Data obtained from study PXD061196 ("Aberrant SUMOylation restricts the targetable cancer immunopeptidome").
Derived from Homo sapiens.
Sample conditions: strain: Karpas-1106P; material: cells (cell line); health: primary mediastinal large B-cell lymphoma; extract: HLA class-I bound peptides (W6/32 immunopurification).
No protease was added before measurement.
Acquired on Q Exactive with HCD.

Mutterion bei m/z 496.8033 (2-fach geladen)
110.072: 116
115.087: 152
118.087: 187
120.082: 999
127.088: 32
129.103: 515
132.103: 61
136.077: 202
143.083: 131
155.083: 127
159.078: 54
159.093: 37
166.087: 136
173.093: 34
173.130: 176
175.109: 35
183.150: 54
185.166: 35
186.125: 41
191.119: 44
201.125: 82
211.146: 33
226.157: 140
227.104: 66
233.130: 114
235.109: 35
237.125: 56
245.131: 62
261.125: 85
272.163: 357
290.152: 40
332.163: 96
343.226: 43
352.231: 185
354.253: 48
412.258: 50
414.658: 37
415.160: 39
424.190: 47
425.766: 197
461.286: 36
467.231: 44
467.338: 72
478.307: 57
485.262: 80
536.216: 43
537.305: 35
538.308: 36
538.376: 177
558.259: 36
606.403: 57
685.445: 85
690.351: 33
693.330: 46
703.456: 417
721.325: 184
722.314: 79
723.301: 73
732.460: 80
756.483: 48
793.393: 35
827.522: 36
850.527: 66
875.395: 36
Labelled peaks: {"y1": 166.087, "y2": 237.125, "y4": 478.307, "y5": 606.403, "y6": 703.456, "y6^2": 352.231, "y7": 850.527, "y7^2": 425.766, "y8^2": 461.286, "b2": 143.083, "b3": 290.152, "b7": 756.483, "b8": 827.522, "a2": 115.087, "int PKK": 354.253, "int PKKL": 467.338, "int PKKLA": 538.376, "imm. F": 120.082}
Candidate sequences:
1) AAFPKKLAF [firm]
PTMs: none
Error: +6.6 ppm
Explained intensity: 42%
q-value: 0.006
Source protein: Vesicle-trafficking protein SEC22b (SEC22B, O75396)
Protein positions: 77-85
Organism: Homo sapiens
Observed mass: 991.592 Da
Order taken from the database: K6-L7